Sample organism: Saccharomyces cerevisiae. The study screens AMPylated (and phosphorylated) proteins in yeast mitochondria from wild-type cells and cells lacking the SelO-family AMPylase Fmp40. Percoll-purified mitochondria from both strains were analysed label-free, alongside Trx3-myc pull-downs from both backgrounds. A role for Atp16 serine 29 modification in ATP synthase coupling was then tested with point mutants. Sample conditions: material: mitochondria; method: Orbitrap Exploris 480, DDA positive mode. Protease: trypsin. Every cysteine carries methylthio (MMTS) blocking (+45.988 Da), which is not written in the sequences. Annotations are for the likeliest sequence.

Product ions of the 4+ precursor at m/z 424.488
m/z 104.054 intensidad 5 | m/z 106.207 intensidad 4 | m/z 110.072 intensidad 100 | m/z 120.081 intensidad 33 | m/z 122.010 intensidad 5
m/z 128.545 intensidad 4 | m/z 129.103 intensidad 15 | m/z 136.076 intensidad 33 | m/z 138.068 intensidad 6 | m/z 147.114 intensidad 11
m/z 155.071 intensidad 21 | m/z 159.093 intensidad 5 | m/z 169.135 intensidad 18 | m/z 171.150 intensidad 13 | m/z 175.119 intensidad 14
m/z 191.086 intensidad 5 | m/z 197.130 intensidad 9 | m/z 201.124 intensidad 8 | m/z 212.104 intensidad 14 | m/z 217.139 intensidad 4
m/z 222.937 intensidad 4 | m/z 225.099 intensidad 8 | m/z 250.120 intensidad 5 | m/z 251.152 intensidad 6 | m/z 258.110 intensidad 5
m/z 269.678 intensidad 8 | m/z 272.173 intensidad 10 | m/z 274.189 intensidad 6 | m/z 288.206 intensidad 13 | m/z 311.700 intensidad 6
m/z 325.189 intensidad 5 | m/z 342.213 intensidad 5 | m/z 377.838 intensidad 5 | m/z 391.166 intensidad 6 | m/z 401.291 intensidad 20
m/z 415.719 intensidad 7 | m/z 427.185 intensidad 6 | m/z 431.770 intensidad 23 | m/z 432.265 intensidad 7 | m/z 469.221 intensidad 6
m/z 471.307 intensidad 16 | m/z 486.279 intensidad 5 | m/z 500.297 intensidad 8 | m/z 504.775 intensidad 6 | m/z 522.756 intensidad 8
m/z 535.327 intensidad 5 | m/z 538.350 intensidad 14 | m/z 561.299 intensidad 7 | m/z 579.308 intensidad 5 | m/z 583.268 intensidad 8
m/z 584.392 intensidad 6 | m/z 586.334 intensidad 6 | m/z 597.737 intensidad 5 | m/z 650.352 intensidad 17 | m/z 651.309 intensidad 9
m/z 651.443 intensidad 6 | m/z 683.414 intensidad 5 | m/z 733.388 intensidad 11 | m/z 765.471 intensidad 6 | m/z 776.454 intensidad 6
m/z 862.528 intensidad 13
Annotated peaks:
imm(M)	104.05
imm(H)	110.07
y1	175.12
b2	225.10
y4^2+	269.68
y2	288.21
internal-PNI	325.19
y3	401.29
y7^2+	431.77
b4	469.22
y8^2+	500.30
b9^2+	522.76
y4	538.35
b10^2+	579.31
b5	583.27
y6	765.47
y7	862.53
Best match: HSMLNLHPNIHIIR
Reliability: high, 99%
Alternatives: none close
Mods: none | Chemical formula: C75H123N25O18S | Monoisotopic mass: 1693.9199 Da | Source protein: Phospholipase D1 (SPO14, P36126) | Protein positions: 768-781 | Species: Saccharomyces cerevisiae